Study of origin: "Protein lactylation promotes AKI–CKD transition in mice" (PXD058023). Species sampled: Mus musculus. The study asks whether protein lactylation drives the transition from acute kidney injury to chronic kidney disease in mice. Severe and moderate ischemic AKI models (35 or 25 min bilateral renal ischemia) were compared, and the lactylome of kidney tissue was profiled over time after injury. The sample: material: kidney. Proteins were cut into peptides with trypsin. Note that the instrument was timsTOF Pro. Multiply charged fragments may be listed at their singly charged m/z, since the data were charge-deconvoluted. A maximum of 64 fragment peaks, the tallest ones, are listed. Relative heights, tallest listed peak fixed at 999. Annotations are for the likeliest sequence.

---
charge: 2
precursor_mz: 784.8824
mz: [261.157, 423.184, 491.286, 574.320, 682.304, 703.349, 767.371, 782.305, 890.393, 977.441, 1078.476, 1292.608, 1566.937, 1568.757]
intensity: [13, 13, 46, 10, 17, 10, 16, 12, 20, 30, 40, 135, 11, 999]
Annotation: [(261.157, "y2 +NK"), (682.304, "y5 +YEE"), (890.393, "y7 +AH"), (977.441, "y8 +S"), (1078.476, "y9 +T"), (1292.608, "y10 +K[hydroxyisobutyryl]"), (703.349, "y11²⁺ +I"), (491.286, "b3 +YIK[hydroxyisobutyryl]"), (574.320, "b4-H2O"), (1568.757, "precursor")]
What it could be:
- YIK[hydroxyisobutyryl]TSAHYEENK, good, 90%
Modified residues: hydroxyisobutyrylation on K3; Calculated monoisotopic mass: 1567.7518 Da; Precursor mass error: -1.0 ppm; Cleavages seen: 7 of 11; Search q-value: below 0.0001